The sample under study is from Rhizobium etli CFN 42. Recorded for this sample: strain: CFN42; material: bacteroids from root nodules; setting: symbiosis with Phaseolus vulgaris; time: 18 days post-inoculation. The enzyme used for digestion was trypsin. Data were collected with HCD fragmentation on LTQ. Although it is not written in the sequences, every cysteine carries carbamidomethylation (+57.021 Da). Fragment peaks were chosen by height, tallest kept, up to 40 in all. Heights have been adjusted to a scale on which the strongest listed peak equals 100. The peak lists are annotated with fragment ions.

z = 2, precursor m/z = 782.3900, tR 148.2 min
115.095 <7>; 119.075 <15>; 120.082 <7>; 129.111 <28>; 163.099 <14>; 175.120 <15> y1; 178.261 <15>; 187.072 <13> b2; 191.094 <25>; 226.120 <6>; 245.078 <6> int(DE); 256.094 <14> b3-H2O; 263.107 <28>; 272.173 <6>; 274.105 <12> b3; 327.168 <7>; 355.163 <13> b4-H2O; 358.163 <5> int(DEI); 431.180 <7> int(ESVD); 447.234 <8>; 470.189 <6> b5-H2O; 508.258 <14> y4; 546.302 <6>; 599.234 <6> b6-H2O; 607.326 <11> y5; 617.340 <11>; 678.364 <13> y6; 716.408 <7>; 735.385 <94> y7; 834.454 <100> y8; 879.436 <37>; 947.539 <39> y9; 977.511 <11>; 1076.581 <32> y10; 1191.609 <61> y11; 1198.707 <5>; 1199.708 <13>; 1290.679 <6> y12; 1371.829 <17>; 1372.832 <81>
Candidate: GESVDEIVGAVTTMR
Match probability: 99%
Calculated mass: 1562.7610 Da | Error: +2.8 ppm | Backbone bonds with an ion: 11 of 14 | Protein's organism: Rhizobium etli | Order not fixed by the main ion series: G1-E2, T12-M14